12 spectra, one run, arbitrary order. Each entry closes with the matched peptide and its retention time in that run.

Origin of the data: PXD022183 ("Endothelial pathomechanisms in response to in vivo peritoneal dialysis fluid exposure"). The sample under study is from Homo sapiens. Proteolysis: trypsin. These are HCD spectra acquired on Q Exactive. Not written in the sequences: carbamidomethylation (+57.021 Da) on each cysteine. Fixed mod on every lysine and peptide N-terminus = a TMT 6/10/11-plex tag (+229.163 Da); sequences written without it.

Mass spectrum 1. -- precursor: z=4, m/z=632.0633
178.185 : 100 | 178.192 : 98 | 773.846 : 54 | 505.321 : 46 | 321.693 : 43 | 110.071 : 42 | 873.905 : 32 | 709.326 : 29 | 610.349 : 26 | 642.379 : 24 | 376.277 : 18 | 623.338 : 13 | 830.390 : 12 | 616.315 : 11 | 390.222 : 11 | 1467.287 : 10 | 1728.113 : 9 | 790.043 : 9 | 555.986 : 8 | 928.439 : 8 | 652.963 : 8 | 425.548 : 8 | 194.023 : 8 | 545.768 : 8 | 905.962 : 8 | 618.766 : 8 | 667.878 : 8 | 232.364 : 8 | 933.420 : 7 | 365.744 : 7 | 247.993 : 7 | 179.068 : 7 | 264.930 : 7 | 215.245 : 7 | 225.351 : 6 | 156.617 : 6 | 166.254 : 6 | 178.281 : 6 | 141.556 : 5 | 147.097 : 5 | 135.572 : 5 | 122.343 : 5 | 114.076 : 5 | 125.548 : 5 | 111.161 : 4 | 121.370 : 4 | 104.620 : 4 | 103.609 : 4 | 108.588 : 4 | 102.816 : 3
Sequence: QEEEREQGSDEISHHEK
ID confidence: high, 99%
Assignments: [(376.28, "y1"), (505.32, "y2"), (642.38, "y3"), (321.69, "y3²⁺"), (390.22, "y4²⁺"), (616.32, "b3"), (709.33, "b10²⁺"), (773.85, "b11²⁺"), (830.39, "b12²⁺"), (873.91, "b13²⁺"), (933.42, "b14-H2O²⁺"), (110.07, "immonium H")]
Eluted at 27.4 min

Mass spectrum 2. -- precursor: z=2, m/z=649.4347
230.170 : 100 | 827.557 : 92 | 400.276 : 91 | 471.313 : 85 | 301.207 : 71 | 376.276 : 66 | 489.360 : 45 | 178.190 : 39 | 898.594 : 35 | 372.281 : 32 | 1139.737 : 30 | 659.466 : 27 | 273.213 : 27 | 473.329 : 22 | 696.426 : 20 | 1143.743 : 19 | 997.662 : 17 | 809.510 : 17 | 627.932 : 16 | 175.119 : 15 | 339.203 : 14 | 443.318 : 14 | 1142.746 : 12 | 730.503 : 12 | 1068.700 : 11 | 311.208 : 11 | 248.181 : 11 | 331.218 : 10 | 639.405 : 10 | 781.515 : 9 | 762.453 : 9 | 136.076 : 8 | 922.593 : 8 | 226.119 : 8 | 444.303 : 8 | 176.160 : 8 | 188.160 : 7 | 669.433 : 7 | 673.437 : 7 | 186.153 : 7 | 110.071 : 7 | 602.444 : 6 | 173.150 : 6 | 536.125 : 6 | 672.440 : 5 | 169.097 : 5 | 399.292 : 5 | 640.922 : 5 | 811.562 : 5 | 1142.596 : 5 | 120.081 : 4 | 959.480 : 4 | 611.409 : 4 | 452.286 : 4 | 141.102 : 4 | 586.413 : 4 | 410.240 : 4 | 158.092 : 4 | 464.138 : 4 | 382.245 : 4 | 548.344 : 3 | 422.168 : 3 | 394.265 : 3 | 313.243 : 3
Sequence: AVAPAGILK
ID confidence: high, 99%
Assignments: [(376.28, "y1"), (489.36, "y2"), (602.44, "y3"), (659.47, "y4"), (730.50, "y5"), (827.56, "y6"), (898.59, "y7"), (997.66, "y8"), (301.21, "b1"), (400.28, "b2"), (471.31, "b3"), (639.41, "b5"), (696.43, "b6"), (809.51, "b7"), (922.59, "b8"), (273.21, "a1"), (372.28, "a2"), (443.32, "a3"), (611.41, "a5"), (781.52, "a7"), (640.92, "precursor-NH3²⁺"), (141.10, "AP-CO internal"), (169.10, "AP internal"), (226.12, "PAG internal"), (339.20, "VAPA internal"), (452.29, "PAGIL internal"), (230.17, "intact tag")]
Eluted at 75.8 min

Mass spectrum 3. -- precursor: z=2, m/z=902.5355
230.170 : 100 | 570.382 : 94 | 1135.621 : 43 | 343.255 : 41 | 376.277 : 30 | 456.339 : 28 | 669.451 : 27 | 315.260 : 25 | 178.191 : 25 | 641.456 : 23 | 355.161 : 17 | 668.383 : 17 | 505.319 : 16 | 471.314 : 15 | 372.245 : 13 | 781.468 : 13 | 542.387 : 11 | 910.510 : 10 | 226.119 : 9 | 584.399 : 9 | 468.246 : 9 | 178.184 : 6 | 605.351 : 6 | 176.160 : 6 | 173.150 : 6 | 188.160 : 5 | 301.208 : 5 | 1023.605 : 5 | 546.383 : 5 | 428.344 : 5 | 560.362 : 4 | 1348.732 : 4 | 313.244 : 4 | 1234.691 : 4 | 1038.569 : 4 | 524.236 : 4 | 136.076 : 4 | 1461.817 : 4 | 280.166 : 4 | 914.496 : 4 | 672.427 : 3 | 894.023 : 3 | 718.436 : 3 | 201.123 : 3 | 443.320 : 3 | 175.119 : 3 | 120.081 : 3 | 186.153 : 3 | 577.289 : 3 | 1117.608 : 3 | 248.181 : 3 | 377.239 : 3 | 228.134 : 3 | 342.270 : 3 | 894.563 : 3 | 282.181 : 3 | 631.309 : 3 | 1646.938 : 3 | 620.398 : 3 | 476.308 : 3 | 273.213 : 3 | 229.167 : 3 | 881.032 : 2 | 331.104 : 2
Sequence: ILNVPQELYEK
ID confidence: high, 99%
Assignments: [(376.28, "y1"), (505.32, "y2"), (668.38, "y3"), (781.47, "y4"), (910.51, "y5"), (1038.57, "y6"), (1135.62, "y7"), (1234.69, "y8"), (1348.73, "y9"), (1461.82, "y10"), (343.26, "b1"), (456.34, "b2"), (570.38, "b3"), (669.45, "b4"), (894.56, "b6"), (1023.61, "b7"), (1117.61, "y7-H2O"), (315.26, "a1"), (428.34, "a2"), (542.39, "a3"), (641.46, "a4"), (894.02, "precursor-NH3²⁺"), (226.12, "PQ internal"), (228.13, "LN internal"), (355.16, "PQE internal"), (468.25, "PQEL internal"), (631.31, "PQELY internal"), (136.08, "immonium Y"), (230.17, "intact tag")]
Eluted at 97.7 min

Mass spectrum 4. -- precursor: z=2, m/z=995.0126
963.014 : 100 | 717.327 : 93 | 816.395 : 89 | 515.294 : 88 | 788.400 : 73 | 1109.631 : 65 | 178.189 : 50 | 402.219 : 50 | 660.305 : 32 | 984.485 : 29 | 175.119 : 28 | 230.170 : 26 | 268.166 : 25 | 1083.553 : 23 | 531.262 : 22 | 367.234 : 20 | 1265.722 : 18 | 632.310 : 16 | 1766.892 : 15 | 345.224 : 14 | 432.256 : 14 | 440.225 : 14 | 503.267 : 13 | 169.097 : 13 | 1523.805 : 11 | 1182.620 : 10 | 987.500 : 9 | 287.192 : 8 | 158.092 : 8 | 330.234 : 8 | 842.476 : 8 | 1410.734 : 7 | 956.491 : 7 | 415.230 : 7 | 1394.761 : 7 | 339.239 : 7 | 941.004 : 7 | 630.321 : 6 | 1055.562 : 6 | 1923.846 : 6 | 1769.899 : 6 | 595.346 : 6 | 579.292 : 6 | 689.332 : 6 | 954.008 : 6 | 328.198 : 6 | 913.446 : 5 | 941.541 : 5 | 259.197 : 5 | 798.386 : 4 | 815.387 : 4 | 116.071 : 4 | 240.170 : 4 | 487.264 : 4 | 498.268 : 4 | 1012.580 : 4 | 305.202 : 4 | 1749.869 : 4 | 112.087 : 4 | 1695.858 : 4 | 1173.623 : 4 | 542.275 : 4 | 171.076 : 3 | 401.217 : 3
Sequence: GDEEGVPAVVIDM[+15.9949]SGLR
ID confidence: high, 99%
Assignments: [(175.12, "y1"), (345.22, "y3"), (432.26, "y4"), (579.29, "y5"), (1173.62, "y11"), (287.19, "b1"), (402.22, "b2"), (531.26, "b3"), (660.31, "b4"), (717.33, "b5"), (816.40, "b6"), (913.45, "b7"), (984.49, "b8"), (1083.55, "b9"), (1182.62, "b10"), (1410.73, "b12"), (158.09, "y1-NH3"), (328.20, "y3-NH3"), (415.23, "y4-NH3"), (515.29, "y5-CH4SO"), (630.32, "y6-CH4SO"), (842.48, "y8-CH4SO"), (941.54, "y9-CH4SO"), (1012.58, "y10-CH4SO"), (1109.63, "y11-CH4SO"), (1265.72, "y13-CH4SO"), (1394.76, "y14-CH4SO"), (1523.81, "y15-CH4SO"), (798.39, "b6-H2O"), (259.20, "a1"), (632.31, "a4"), (689.33, "a5"), (788.40, "a6"), (956.49, "a8"), (1055.56, "a9"), (963.01, "precursor-CH4SO²⁺"), (169.10, "PA internal"), (268.17, "VPA internal"), (367.23, "VPAV internal"), (595.35, "PAVVID internal"), (112.09, "immonium R-NH3"), (230.17, "intact tag")]
Eluted at 81.2 min

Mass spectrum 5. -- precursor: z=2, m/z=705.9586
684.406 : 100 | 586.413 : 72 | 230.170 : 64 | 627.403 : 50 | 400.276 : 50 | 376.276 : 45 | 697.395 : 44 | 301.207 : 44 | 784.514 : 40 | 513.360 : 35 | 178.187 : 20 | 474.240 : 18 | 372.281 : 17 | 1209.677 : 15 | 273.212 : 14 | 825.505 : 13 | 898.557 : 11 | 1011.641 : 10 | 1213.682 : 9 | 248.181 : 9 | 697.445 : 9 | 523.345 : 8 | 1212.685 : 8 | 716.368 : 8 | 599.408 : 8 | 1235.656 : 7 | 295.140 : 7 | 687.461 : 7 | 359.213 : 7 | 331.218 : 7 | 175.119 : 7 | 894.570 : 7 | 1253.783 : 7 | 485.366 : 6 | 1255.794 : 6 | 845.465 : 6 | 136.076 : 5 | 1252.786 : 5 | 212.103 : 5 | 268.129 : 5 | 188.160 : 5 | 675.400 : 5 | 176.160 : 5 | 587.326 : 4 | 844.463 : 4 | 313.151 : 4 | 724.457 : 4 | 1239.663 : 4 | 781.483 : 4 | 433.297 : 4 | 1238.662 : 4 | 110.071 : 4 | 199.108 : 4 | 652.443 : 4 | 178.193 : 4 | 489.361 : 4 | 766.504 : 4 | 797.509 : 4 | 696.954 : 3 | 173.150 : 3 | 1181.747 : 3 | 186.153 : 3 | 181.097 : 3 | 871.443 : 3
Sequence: AVLNPTPIK
ID confidence: high, 99%
Assignments: [(376.28, "y1"), (489.36, "y2"), (586.41, "y3"), (687.46, "y4"), (784.51, "y5"), (898.56, "y6"), (1011.64, "y7"), (301.21, "b1"), (400.28, "b2"), (513.36, "b3"), (627.40, "b4"), (724.46, "b5"), (825.51, "b6"), (766.50, "y5-H2O"), (273.21, "a1"), (372.28, "a2"), (485.37, "a3"), (599.41, "a4"), (797.51, "a6"), (696.95, "precursor-H2O²⁺"), (697.45, "precursor-NH3²⁺"), (181.10, "PT-H2O internal"), (199.11, "PT internal"), (212.10, "NP internal"), (295.14, "NPT-H2O internal"), (313.15, "NPT internal"), (230.17, "intact tag")]
Eluted at 71.8 min

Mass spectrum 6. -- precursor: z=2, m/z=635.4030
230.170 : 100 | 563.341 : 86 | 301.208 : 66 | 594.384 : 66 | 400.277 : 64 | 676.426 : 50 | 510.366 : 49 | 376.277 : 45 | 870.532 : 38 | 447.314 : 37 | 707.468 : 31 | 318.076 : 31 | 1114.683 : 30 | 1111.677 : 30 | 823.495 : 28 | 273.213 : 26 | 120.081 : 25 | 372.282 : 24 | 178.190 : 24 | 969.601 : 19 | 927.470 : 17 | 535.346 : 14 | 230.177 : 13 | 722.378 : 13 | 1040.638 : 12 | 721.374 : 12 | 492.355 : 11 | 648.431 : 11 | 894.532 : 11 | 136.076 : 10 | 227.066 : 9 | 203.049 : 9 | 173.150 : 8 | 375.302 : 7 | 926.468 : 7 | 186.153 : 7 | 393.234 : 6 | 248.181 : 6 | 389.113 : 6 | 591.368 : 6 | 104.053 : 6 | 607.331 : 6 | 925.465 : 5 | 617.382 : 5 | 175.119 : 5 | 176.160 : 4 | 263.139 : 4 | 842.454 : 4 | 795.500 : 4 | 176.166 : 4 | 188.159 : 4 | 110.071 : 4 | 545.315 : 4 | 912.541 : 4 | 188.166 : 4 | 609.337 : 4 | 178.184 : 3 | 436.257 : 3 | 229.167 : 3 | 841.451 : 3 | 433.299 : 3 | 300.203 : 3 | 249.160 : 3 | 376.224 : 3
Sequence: AVYIFAK
ID confidence: high, 99%
Assignments: [(376.28, "y1"), (447.31, "y2"), (594.38, "y3"), (707.47, "y4"), (870.53, "y5"), (969.60, "y6"), (301.21, "b1"), (400.28, "b2"), (563.34, "b3"), (676.43, "b4"), (823.50, "b5"), (894.53, "b6"), (273.21, "a1"), (372.28, "a2"), (535.35, "a3"), (648.43, "a4"), (795.50, "a5"), (263.14, "VY internal"), (376.22, "VYI internal"), (120.08, "immonium F"), (136.08, "immonium Y"), (230.17, "intact tag")]
Eluted at 90.0 min

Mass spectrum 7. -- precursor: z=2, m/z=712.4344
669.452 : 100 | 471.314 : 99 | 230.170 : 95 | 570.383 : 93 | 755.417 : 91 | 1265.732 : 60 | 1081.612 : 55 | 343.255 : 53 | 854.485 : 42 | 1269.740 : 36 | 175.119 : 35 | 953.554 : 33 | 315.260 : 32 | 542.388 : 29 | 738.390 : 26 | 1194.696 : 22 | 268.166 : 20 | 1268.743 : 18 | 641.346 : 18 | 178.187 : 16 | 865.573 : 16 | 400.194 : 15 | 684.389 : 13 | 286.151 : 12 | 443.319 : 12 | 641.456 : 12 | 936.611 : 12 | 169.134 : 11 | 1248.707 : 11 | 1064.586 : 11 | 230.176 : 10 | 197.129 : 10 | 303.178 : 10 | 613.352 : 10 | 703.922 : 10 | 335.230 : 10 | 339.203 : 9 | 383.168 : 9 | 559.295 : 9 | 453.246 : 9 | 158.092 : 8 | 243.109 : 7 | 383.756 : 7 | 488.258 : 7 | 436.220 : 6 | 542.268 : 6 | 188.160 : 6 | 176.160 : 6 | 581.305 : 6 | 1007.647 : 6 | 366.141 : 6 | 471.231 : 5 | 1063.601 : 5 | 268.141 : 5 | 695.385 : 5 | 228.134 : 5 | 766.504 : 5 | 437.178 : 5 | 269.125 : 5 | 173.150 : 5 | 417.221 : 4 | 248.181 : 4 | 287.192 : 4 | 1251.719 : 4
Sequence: LQVVPVAANQR
ID confidence: high, 99%
Assignments: [(175.12, "y1"), (303.18, "y2"), (417.22, "y3"), (488.26, "y4"), (559.30, "y5"), (755.42, "y7"), (854.49, "y8"), (953.55, "y9"), (1081.61, "y10"), (343.26, "b1"), (471.31, "b2"), (570.38, "b3"), (669.45, "b4"), (766.50, "b5"), (865.57, "b6"), (936.61, "b7"), (1007.65, "b8"), (158.09, "y1-NH3"), (286.15, "y2-NH3"), (400.19, "y3-NH3"), (471.23, "y4-NH3"), (542.27, "y5-NH3"), (738.39, "y7-NH3"), (1064.59, "y10-NH3"), (315.26, "a1"), (443.32, "a2"), (542.39, "a3"), (641.46, "a4"), (703.92, "precursor-NH3²⁺"), (169.13, "VP-CO internal"), (197.13, "VP internal"), (228.13, "QV internal"), (243.11, "NQ internal"), (268.17, "PVA internal"), (339.20, "PVAA internal"), (453.25, "PVAAN internal"), (581.31, "PVAANQ internal"), (230.17, "intact tag")]
Eluted at 66.9 min

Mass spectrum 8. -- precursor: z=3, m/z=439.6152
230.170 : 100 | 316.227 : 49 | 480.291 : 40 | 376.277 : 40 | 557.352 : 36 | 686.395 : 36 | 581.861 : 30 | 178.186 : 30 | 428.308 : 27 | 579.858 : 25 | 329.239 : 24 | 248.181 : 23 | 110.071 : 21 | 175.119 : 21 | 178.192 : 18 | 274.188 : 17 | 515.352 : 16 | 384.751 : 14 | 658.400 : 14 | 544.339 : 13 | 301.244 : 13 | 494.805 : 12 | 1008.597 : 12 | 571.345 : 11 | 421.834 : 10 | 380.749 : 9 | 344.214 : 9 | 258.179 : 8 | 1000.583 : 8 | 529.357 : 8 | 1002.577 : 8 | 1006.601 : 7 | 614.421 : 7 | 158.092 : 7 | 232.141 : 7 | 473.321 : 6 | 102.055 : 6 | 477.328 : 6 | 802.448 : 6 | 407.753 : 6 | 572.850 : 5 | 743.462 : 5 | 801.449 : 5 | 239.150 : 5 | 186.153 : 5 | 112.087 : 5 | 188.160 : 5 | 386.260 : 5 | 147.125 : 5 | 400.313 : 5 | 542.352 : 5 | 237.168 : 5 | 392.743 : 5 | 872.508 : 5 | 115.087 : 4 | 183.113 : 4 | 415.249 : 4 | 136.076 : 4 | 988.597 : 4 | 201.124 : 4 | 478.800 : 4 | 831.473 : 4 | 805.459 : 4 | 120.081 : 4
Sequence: VVEEVRK
ID confidence: high, 98%
Assignments: [(376.28, "y1"), (316.23, "y3²⁺"), (380.75, "y4²⁺"), (988.60, "y6"), (494.81, "y6²⁺"), (329.24, "b1"), (428.31, "b2"), (557.35, "b3"), (686.40, "b4"), (515.35, "y2-NH3"), (258.18, "y2-NH3²⁺"), (614.42, "y3-NH3"), (743.46, "y4-NH3"), (872.51, "y5-NH3"), (301.24, "a1"), (400.31, "a2"), (529.36, "a3"), (658.40, "a4"), (102.06, "immonium E"), (112.09, "immonium R-NH3"), (230.17, "intact tag")]
Eluted at 48.6 min

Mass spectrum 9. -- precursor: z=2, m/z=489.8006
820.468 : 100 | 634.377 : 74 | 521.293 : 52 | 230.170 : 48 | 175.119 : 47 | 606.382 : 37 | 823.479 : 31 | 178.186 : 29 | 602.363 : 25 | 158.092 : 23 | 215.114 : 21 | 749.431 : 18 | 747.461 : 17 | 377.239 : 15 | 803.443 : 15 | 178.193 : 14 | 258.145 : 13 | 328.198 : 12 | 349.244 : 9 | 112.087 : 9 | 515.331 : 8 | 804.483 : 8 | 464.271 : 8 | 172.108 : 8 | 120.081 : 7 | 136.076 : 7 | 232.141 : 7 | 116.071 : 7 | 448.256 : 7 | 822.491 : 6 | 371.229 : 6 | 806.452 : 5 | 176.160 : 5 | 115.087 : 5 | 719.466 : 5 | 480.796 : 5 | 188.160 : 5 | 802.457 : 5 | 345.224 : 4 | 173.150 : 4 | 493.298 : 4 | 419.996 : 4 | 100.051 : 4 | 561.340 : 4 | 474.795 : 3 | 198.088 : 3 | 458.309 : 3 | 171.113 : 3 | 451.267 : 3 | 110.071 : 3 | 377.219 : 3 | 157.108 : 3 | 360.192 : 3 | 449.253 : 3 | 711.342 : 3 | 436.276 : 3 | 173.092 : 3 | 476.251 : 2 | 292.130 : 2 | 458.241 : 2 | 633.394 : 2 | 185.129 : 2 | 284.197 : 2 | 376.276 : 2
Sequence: FSGLLGR
ID confidence: high, 99%
Assignments: [(175.12, "y1"), (232.14, "y2"), (345.22, "y3"), (458.31, "y4"), (515.33, "y5"), (602.36, "y6"), (377.24, "b1"), (464.27, "b2"), (521.29, "b3"), (634.38, "b4"), (747.46, "b5"), (804.48, "b6"), (157.11, "y1-H2O"), (158.09, "y1-NH3"), (215.11, "y2-NH3"), (328.20, "y3-NH3"), (349.24, "a1"), (436.28, "a2"), (493.30, "a3"), (606.38, "a4"), (719.47, "a5"), (480.80, "precursor-H2O²⁺"), (171.11, "GL internal"), (258.15, "SGL internal"), (284.20, "GLL internal"), (371.23, "SGLL internal"), (112.09, "immonium R-NH3"), (120.08, "immonium F"), (230.17, "intact tag")]
Eluted at 79.9 min

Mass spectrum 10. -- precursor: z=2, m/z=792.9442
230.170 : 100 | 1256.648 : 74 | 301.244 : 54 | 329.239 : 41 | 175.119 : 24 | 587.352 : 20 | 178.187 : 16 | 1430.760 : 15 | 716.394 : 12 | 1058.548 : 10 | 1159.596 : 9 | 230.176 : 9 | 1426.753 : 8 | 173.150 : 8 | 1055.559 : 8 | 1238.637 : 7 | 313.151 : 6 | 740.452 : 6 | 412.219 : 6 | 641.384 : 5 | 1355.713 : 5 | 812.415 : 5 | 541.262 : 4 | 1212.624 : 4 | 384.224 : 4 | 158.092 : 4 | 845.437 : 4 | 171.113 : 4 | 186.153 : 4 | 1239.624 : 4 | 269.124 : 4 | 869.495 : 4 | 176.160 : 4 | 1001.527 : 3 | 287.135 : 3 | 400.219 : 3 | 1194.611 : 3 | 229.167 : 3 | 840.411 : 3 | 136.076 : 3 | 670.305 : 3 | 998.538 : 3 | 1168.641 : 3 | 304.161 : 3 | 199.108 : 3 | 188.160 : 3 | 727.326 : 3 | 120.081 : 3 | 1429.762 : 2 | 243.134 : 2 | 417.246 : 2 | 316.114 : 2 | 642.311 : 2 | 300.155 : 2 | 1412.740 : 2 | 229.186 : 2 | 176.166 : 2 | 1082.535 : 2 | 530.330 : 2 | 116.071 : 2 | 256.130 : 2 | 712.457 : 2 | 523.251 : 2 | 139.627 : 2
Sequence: VPTGGVEEGLLER
ID confidence: high, 99%
Assignments: [(175.12, "y1"), (304.16, "y2"), (417.25, "y3"), (530.33, "y4"), (587.35, "y5"), (716.39, "y6"), (845.44, "y7"), (1001.53, "y9"), (1058.55, "y10"), (1159.60, "y11"), (1256.65, "y12"), (329.24, "b1"), (641.38, "b5"), (740.45, "b6"), (869.50, "b7"), (998.54, "b8"), (1055.56, "b9"), (1168.64, "b10"), (158.09, "y1-NH3"), (287.14, "y2-NH3"), (400.22, "y3-NH3"), (1238.64, "y12-H2O"), (1239.62, "y12-NH3"), (301.24, "a1"), (712.46, "a6"), (171.11, "GL internal"), (199.11, "PT internal"), (243.13, "LE internal"), (256.13, "PTG internal"), (300.16, "EGL internal"), (313.15, "PTGG internal"), (316.11, "EEG internal"), (412.22, "PTGGV internal"), (541.26, "PTGGVE internal"), (230.17, "intact tag")]
Eluted at 75.6 min

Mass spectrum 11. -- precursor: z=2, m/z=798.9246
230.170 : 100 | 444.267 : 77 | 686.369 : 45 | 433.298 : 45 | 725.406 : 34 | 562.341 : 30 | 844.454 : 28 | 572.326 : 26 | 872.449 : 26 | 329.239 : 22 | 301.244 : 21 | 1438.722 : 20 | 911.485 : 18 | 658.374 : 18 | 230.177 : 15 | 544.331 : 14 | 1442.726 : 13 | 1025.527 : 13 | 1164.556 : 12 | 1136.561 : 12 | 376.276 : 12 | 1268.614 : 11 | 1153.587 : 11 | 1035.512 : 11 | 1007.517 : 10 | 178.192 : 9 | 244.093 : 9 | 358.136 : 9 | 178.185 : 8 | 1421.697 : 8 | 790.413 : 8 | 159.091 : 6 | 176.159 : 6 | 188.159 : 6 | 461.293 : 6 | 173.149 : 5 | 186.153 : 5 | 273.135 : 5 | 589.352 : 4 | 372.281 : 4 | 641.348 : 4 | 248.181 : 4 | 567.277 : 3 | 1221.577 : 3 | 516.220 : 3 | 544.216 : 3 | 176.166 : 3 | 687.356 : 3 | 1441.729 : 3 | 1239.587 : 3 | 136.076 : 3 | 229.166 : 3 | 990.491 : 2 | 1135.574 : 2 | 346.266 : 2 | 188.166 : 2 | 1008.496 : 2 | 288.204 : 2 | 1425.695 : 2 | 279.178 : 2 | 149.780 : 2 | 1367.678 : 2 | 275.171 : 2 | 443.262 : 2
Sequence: VDQNWYEGK
ID confidence: high, 99%
Assignments: [(376.28, "y1"), (433.30, "y2"), (562.34, "y3"), (725.41, "y4"), (911.49, "y5"), (1025.53, "y6"), (1153.59, "y7"), (1268.61, "y8"), (329.24, "b1"), (444.27, "b2"), (572.33, "b3"), (686.37, "b4"), (872.45, "b5"), (1035.51, "b6"), (1164.56, "b7"), (1221.58, "b8"), (1007.52, "y6-H2O"), (1008.50, "y6-NH3"), (1135.57, "y7-H2O"), (1136.56, "y7-NH3"), (301.24, "a1"), (544.33, "a3"), (658.37, "a4"), (844.45, "a5"), (790.41, "precursor-NH3²⁺"), (244.09, "DQ internal"), (358.14, "DQN internal"), (544.22, "DQNW internal"), (136.08, "immonium Y"), (159.09, "immonium W"), (230.17, "intact tag")]
Eluted at 70.0 min

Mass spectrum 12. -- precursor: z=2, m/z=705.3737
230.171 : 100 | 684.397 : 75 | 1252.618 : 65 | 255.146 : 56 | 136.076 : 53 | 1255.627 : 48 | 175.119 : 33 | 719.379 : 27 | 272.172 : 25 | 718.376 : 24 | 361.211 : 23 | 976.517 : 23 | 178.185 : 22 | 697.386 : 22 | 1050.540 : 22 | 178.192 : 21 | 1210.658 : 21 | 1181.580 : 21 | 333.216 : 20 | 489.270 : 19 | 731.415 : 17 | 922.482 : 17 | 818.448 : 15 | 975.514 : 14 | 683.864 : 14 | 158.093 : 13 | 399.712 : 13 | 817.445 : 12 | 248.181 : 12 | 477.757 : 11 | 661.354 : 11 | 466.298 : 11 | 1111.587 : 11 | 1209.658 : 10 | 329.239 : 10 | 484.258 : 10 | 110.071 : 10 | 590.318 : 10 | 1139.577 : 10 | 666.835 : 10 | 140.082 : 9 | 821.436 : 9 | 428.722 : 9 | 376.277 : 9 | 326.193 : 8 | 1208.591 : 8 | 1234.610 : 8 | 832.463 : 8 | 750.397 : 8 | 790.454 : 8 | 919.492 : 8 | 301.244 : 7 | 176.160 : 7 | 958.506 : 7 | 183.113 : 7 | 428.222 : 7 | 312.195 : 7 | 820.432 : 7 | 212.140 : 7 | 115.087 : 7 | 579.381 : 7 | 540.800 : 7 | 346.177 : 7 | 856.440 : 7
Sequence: MQTAGVTGYPR
ID confidence: high, 99%
Assignments: [(175.12, "y1"), (272.17, "y2"), (820.43, "y8"), (361.21, "b1"), (489.27, "b2"), (590.32, "b3"), (661.35, "b4"), (718.38, "b5"), (817.45, "b6"), (975.51, "b8"), (158.09, "y1-NH3"), (255.15, "y2-NH3"), (333.22, "a1"), (136.08, "immonium Y"), (230.17, "intact tag")]
Eluted at 53.2 min